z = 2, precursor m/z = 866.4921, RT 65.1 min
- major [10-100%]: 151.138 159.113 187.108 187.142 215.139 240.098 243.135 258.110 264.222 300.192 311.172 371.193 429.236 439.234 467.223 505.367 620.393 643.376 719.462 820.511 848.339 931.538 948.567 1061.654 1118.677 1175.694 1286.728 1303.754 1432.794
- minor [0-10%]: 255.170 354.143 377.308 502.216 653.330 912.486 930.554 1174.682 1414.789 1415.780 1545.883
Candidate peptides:
* SVIEQGGIQTVDQLIK[Label:2H(4)] (prob. 99%)
Precursor mass error: -1.1 ppm; Explained intensity: 90%; Bonds covered: 14 of 15; Protein: Programmed cell death 6-interacting protein (PDCD6IP, Q8WUM4); Protein positions: 423-438; Organism: Homo sapiens; Precursor neutral mass: 1730.970 Da
Marked peaks: 151.138 y1 | 159.113 a2 | 187.108 b2 | 215.139 IE-CO internal | 240.098 EQ-H2O internal | 243.135 IE internal | 258.110 EQ internal | 264.222 y2 | 300.192 b3 | 371.193 IEQ internal | 377.308 y3 | 429.236 b4 | 505.367 y4 | 620.393 y5 | 643.376 y12-H2O++ | 653.330 b7-H2O | 719.462 y6 | 820.511 y7 | 912.486 b9 | 930.554 y8-H2O | 931.538 y8-NH3 | 948.567 y8 | 1061.654 y9 | 1118.677 y10 | 1175.694 y11 | 1286.728 y12-NH3 | 1303.754 y12 | 1414.789 y13-H2O | 1415.780 y13-NH3 | 1432.794 y13 | 1545.883 y14

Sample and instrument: Sample source (organism): Homo sapiens. Conditions of this sample: strain: HAP1; material: cells; dose: 5 µM; time: 4 hours; extract: diGly (ubiquitin remnant) peptide enrichment. Enzymatic digestion was performed using trypsin. The fragmentation method was HCD, and the measurements were made on Q Exactive Plus.